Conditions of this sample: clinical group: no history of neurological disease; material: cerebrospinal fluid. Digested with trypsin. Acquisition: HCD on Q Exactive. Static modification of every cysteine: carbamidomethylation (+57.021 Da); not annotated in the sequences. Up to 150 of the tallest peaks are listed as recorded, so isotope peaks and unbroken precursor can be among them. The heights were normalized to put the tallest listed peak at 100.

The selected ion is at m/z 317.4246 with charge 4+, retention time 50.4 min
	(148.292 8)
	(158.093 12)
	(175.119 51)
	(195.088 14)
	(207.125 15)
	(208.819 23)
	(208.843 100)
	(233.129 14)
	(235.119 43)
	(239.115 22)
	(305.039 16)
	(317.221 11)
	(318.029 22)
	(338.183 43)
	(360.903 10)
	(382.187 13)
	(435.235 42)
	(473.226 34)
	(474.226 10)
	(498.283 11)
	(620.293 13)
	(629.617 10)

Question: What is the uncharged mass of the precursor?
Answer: 1265.669 Da, found by subtracting 1.00728 from the m/z and multiplying the difference by 4.

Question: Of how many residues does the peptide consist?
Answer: 10 residues in total.

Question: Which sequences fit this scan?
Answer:
1. THPHFVIPYR 0.99

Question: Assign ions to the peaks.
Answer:
| m/z | ion |
|---|---|
| 175.119 | y1 |
| 338.183 | y2 |
| 435.235 | y3 |
| 239.115 | b2 |
| 473.226 | b4 |
| 620.293 | b5 |
| 158.093 | y1-NH3 |
| 207.125 | HP-CO internal |
| 235.119 | HP internal |
| 382.187 | PHF internal |
| 474.226 | b4 13C |

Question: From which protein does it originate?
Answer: Amyloid-beta precursor protein (APP, P05067, Homo sapiens), residues 107 to 116.

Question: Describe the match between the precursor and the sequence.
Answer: The deviation from the calculated m/z of 317.4240 is +1.9 ppm.

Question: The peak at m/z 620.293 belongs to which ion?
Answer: The peak at m/z 620.293 comes from b5, that is, the first 5 residues (THPHF), charge 1+.